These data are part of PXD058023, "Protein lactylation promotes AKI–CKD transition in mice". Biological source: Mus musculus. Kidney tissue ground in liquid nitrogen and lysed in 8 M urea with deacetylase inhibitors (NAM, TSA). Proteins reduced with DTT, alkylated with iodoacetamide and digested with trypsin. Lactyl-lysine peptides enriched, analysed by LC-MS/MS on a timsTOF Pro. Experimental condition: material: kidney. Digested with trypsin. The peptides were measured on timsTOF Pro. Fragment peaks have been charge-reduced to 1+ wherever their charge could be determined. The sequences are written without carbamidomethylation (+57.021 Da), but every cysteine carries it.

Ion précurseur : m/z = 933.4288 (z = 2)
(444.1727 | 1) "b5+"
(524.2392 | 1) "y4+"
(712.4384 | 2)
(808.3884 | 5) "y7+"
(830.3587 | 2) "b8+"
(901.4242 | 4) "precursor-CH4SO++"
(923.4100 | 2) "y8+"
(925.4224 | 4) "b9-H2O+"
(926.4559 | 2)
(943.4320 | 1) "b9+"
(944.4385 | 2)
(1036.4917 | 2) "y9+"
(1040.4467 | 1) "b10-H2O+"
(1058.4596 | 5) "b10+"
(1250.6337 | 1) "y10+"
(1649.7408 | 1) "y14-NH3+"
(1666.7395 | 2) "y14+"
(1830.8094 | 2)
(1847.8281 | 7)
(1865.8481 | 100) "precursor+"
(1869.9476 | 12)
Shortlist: {"GAAEDGDK[hydroxyisobutyryl]LDIGNTEM[Oxidation]K": "low"}